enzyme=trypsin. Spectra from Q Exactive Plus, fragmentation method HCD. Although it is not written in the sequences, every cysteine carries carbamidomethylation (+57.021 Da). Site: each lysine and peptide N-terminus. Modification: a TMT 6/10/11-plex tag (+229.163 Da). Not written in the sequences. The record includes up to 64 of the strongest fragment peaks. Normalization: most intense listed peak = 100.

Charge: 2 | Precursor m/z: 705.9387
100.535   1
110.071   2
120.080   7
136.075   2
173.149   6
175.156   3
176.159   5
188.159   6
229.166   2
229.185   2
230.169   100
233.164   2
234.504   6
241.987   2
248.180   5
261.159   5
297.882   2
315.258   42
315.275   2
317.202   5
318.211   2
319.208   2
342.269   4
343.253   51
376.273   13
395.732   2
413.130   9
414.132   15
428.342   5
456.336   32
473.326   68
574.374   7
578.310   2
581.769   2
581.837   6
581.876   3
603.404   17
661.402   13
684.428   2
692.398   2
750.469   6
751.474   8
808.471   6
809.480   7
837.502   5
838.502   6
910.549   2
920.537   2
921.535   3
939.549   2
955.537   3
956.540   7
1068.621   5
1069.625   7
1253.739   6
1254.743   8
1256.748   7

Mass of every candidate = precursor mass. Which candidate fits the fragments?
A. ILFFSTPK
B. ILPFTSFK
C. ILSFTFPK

The answer is A, ILFFSTPK. Series b and y, matched ions: 12 for A, 5 for B and 6 for C.

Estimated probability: 99%
Matched peaks:
- 120.080: immonium F
- 230.169: cleaved tag
- 233.164: internal LF-28
- 261.159: internal LF
- 315.258: a(1)
- 343.253: b(1)
- 376.273: y(1)
- 395.732: y(5)-18^2
- 428.342: a(2)
- 456.336: b(2)
- 473.326: y(2)
- 574.374: y(3)
- 603.404: b(3)
- 661.402: y(4)
- 750.469: b(4)
- 808.471: y(5)
- 837.502: b(5)
- 920.537: b(6)-18
- 955.537: y(6)
- 1068.621: y(7)